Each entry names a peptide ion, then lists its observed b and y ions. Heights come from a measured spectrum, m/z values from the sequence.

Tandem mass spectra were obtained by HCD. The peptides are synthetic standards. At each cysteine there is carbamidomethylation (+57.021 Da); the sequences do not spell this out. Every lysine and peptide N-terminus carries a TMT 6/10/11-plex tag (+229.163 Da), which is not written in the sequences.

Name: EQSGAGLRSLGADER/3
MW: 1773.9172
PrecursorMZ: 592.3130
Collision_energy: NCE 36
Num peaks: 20
175.12 22 y1
304.16 76 y2
359.21 5 b1
487.27 3 b2
514.79 5 b8(2+)
547.25 5 y5
558.30 1 b9(2+)
574.30 2 b3
614.85 2 b10(2+)
631.32 5 b4
643.36 4 b11(2+)
660.33 3 y6
678.88 6 b12(2+)
702.36 4 b5
708.86 2 y14(2+)
736.39 100 b13(2+)
747.36 8 y7
759.38 8 b6
800.91 8 b14(2+)
872.47 2 b7

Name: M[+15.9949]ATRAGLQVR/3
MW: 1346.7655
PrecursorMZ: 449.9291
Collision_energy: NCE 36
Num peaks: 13
175.12 100 y1
274.19 11 y2
377.21 3 b1
400.25 27 y7(2+)
402.25 24 y3
417.23 14 b6(2+)
450.77 15 y8(2+)
486.29 93 y9(2+)
515.33 18 y4
537.80 6 b8(2+)
572.35 60 y5
587.33 5 b9(2+)
643.39 60 y6

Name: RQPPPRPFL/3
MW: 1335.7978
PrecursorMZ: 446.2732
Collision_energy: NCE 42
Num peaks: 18
132.10 10 y1
193.64 81 b1(2+)
257.67 44 b2(2+)
279.17 17 y2
306.19 100 b3(2+)
315.19 2 y5(2+)
354.72 59 b4(2+)
363.72 6 y6(2+)
376.22 23 y3
386.27 76 b1
403.25 23 b5(2+)
514.33 10 b2
532.32 8 y4
629.38 52 y5
726.43 38 y6
805.49 4 b5
823.48 26 y7
951.54 2 y8

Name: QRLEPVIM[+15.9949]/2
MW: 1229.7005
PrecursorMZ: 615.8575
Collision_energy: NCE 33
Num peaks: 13
166.05 36 y1
279.14 32 y2
358.23 3 b1
378.73 36 b4(2+)
427.26 11 b5(2+)
475.26 16 y4
476.79 67 b6(2+)
514.33 3 b2
533.33 100 b7(2+)
627.41 2 b3
756.46 19 b4
952.58 28 b6
1065.66 10 b7

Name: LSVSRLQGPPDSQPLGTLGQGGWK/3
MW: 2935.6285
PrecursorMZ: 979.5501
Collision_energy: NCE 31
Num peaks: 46
343.25 8 b1
376.28 13 y1
386.75 3 b5(2+)
430.29 4 b2
507.32 6 b7(2+)
529.35 2 b3
535.83 6 b8(2+)
562.36 4 y2
584.36 5 b9(2+)
616.39 1 b4
619.38 7 y3
671.89 22 y11(2+)
676.40 21 y4
690.40 100 b11(2+)
733.91 8 b12(2+)
772.49 2 b5
797.94 50 b13(2+)
804.46 5 y5
846.47 8 b14(2+)
861.48 35 y6
885.57 2 b6
903.01 20 b15(2+)
931.52 12 b16(2+)
934.00 7 y16(2+)
962.51 6 y17(2+)
974.56 21 y7
982.04 21 b17(2+)
1013.63 9 b7
1038.59 16 b18(2+)
1067.10 9 b19(2+)
1070.65 6 b8
1075.61 11 y8
1131.13 12 b20(2+)
1132.63 21 y9
1159.64 3 b21(2+)
1188.15 4 b22(2+)
1204.65 6 y21(2+)
1245.72 4 y10
1254.18 4 y22(2+)
1281.19 6 b23(2+)
1297.70 14 y23(2+)
1342.77 27 y11
1379.78 6 b11
1466.82 3 b12
1557.86 19 y13
1594.88 12 b13

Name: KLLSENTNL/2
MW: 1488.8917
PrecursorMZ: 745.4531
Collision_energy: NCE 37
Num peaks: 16
132.10 2 y1
246.14 11 y2
347.19 3 y3
450.82 24 b4(2+)
461.24 1 y4
515.34 53 b5(2+)
572.36 100 b6(2+)
587.43 24 b1
622.88 59 b7(2+)
679.91 65 b8(2+)
700.51 14 b2
813.60 15 b3
900.63 9 b4
1029.67 11 b5
1143.71 16 b6
1244.76 4 b7

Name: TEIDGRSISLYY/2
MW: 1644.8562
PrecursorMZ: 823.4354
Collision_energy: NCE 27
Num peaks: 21
182.08 2 y1
331.22 9 b1
345.14 14 y2
451.25 7 b6(2+)
460.26 12 b2
494.77 6 b7(2+)
551.31 8 b8(2+)
573.34 6 b3
594.82 9 b9(2+)
651.37 39 b10(2+)
688.37 90 b4
732.90 98 b11(2+)
901.48 4 y7
958.50 100 y8
1073.53 9 y9
1101.61 3 b8
1186.61 14 y10
1188.64 3 b9
1301.73 9 b10
1315.65 11 y11
1464.79 3 b11

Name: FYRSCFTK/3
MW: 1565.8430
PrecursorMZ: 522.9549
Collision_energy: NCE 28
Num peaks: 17
239.17 10 y2(2+)
312.70 8 y3(2+)
348.71 48 b3(2+)
376.28 72 y1
377.24 14 b1
392.22 20 b4(2+)
392.71 11 y4(2+)
472.24 16 b5(2+)
477.32 100 y2
514.28 14 y6(2+)
540.30 17 b2
545.77 9 b6(2+)
595.81 28 y7(2+)
596.29 26 b7(2+)
624.39 51 y3
784.42 8 y4
871.45 15 y5